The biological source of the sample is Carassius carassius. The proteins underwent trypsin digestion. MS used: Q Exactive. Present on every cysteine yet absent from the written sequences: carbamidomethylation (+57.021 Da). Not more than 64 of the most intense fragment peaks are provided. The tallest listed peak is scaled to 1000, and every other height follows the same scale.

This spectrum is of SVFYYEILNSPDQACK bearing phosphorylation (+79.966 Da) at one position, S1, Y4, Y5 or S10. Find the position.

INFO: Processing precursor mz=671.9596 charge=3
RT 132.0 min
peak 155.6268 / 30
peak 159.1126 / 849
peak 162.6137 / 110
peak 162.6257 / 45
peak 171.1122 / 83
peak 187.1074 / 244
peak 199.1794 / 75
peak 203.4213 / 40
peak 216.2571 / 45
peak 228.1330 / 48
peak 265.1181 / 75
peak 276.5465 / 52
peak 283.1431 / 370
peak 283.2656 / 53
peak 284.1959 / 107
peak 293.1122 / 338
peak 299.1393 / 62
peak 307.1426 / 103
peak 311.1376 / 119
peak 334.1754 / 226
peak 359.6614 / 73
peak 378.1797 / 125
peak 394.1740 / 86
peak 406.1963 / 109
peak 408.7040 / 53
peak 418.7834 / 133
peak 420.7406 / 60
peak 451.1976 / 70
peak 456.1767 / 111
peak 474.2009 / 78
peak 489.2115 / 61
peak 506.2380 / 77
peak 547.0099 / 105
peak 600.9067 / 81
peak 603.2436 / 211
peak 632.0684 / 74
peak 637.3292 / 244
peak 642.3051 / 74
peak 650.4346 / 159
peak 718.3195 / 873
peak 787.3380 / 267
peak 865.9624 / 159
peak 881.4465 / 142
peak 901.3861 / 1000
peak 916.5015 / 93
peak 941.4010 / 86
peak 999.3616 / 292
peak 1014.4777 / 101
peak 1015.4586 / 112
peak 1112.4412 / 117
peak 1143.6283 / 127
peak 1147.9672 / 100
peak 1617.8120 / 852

Evidence: y8 at 999.3616 and y9 at 1112.4412. Fits S10. Does not fit Y5. There is a fit between y8 at 999.3616 and y9 at 1112.4412 and S10, and none between y8 at 999.3616 and y9 at 1112.4412 and Y4. Looking at b2 at 187.1074, b3 at 334.1754 and y8 at 999.3616, the match is with S10, not with S1. The peptide is SVFYYEILNS[Phospho]PDQACK; the site is S10.

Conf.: 0.99
Fragment assignments: y2 = 307.14 | y3 = 378.18 | y4 = 506.24 | y5²⁺ = 311.14 | y6 = 718.32 | y6²⁺ = 359.66 | y8 = 999.36 | y9 = 1112.44 | b2 = 187.11 | b3 = 334.18 | y4-NH3 = 489.21 | y7-H3PO4 = 787.34 | y7-H3PO4²⁺ = 394.17 | y8-H3PO4 = 901.39 | y8-H3PO4²⁺ = 451.20 | a2 = 159.11 | int. LN = 228.13 | int. YE-CO = 265.12 | int. YE = 293.11 | int. YEI = 406.20 | int. YYE = 456.18 | int. FYY = 474.20 | int. FYYE = 603.24